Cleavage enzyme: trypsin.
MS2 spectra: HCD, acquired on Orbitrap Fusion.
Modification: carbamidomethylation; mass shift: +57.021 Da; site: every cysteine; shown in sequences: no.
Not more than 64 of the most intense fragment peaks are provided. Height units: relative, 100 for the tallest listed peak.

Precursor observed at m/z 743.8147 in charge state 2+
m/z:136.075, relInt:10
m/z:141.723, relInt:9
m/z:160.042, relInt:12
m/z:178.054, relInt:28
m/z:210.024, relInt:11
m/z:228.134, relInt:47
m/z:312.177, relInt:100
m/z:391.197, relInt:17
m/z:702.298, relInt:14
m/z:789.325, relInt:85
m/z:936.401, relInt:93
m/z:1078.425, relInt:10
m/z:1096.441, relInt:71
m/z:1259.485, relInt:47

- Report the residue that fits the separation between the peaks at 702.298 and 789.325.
  Observed difference: 87.027. Matching residue: serine (S). Residue mass: 87.032.

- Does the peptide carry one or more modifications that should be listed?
  No modifications to list.

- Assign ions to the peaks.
  y2 at 312.177 | y8 at 936.401 | y7 at 789.325 | y9 at 1096.441 | y10 at 1259.485 | b2 at 228.134 | b3 at 391.197 | y6 at 702.298 | y9-H2O at 1078.425 | immonium Y at 136.075

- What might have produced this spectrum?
  1. LNYCFSGMSDHR [99%]

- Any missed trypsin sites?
  Count: 0.

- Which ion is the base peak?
  The identity of the m/z 312.177 peak is y2: the last 2 residues (HR), charge 1+.